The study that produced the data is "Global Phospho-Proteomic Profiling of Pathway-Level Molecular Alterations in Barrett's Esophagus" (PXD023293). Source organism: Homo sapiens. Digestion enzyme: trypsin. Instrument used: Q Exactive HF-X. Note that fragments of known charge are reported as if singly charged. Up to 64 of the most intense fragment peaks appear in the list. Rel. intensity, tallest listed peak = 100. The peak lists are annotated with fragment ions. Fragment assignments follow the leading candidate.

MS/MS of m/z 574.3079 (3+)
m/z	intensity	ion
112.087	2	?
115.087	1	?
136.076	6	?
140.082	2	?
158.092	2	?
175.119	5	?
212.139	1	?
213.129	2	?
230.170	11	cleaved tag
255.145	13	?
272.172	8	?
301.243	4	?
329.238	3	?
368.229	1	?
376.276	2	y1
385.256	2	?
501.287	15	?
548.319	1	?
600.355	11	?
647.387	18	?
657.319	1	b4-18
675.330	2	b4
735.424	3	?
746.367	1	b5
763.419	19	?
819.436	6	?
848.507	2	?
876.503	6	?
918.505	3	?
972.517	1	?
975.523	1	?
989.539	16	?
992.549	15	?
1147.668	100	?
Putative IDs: {"(+229.16)-DGWSAQPTC(+57.02)IK(+229.16)": "90%"}
Mods: a TMT 6/10/11-plex tag on the N-terminus, carbamidomethylation on C9 and a TMT 6/10/11-plex tag on K11
Calculated monoisotopic mass: 1719.9020 Da
Precursor mass error: -0.1 ppm
Bond coverage: 3 of 10
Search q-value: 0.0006
Protein's organism: Homo sapiens
Measured neutral mass: 1719.902 Da
Residues whose order the peaks leave open: D1-S4, Q6-I10